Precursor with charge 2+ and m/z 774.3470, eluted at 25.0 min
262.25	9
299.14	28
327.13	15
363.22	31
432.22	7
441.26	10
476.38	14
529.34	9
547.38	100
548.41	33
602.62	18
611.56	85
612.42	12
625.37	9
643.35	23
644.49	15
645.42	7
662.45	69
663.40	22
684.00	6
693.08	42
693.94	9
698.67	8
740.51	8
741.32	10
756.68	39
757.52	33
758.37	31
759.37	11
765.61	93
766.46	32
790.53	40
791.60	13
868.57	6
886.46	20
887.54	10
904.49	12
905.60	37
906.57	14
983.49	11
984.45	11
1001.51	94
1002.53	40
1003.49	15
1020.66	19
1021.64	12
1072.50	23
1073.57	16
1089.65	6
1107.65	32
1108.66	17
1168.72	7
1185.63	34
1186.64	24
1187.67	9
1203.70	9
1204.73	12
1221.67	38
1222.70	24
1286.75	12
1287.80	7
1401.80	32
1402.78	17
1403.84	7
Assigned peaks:
262.25,y2 +DK
363.22,y3 +T
476.38,y4 +I
547.38,y5 +A
662.45,y6 +N[Deamidated]
790.53,y7 +K
905.60,y8 +D
1020.66,y9 +D
1107.65,y10 +S
1221.67,y11 +N
611.56,y11(2+)
693.08,y12(2+) +Y
327.13,b2 +YY
441.26,b3 +N
643.35,b5 +SD
886.46,b7 +DK
1001.51,b8 +N[Deamidated]
1072.50,b9 +A
1185.63,b10 +I
1286.75,b11 +T
1401.80,b12 +D
529.34,y5-18
1089.65,y10-18
1203.70,y11-18
1204.73,y11-17
684.00,y12-18(2+)
625.37,b5-18
740.51,b6-18
741.32,b6-17
868.57,b7-18
983.49,b8-18
984.45,b8-17
1168.72,b10-17
299.14,a2
765.61,prec-18(2+)
548.41,y5 iso1
663.40,y6 iso1
791.60,y7 iso1
906.57,y8 iso1
1002.53,b8 iso1
1021.64,y9 iso1
1073.57,b9 iso1
1108.66,y10 iso1
1186.64,b10 iso1
1222.70,y11 iso1
1287.80,b11 iso1
1402.78,b12 iso1
Candidates:
1. YYNSDDKN[Deamidated]AITDK: 99%
Mods: deamidation on N8 | Formula: C66H98N16O27 | Matched intensity: 82% | Backbone bonds with an ion: 12 of 12 | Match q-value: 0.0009 | Protein match: Precursor of the S-layer proteins (slpA, Q183M8) | Organism: Clostridioides difficile

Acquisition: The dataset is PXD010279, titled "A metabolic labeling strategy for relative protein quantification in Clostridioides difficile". In terms of species, the sample is from Clostridioides difficile 630. Sample details: strain: 630Δerm; material: cells; extract: cytosolic protein fraction; medium: brain heart infusion (BHI) complex medium; time: late exponential phase; internal standard: 15N-labelled cells grown on 15N-CDCM. The sample was digested using trypsin. Peptides were fragmented with CID and the spectra were recorded on LTQ Orbitrap Velos. Fragment masses are of low resolution, good to about 0.5 m/z.